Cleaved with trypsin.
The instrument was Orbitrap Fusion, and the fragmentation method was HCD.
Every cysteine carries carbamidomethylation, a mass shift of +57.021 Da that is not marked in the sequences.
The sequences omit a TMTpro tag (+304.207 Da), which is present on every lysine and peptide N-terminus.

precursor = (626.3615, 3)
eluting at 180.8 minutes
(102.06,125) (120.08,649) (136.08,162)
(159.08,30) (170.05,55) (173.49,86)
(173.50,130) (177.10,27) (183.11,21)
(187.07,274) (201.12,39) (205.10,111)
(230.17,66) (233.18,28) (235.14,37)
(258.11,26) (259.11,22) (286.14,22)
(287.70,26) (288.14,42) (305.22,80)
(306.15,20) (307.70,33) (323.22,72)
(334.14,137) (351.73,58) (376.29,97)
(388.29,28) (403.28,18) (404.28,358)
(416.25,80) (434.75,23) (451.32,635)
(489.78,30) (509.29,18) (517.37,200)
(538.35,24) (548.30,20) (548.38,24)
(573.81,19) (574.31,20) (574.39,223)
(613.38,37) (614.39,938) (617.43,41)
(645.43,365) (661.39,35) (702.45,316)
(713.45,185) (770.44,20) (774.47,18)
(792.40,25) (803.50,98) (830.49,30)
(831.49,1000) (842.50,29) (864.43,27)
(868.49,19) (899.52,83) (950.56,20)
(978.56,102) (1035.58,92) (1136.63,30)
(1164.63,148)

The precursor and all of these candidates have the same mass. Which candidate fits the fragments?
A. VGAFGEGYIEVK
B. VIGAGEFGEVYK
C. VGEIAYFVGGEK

VIGAGEFGEVYK, option B. The b and y ion matches total 2 for A, 15 for B and 3 for C.

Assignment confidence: firm, 99%
Fragment matches: 451.32 is y1; 614.39 is y2; 307.70 is y2^2; 713.45 is y3; 842.50 is y4; 899.52 is y5; 404.28 is b1; 517.37 is b2; 574.39 is b3; 645.43 is b4; 702.45 is b5; 831.49 is b6; 978.56 is b7; 1035.58 is b8; 1164.63 is b9; 376.29 is a1; 617.43 is a4; 803.50 is a6; 950.56 is a7; 1136.63 is a9; 159.08 is internal GE-CO; 177.10 is internal FG-CO; 187.07 is internal GE; 205.10 is internal FG; 258.11 is internal AGE; 286.14 is internal GEV; 334.14 is internal GEF; 102.06 is E immonium; 120.08 is F immonium; 136.08 is Y immonium; 305.22 is whole tag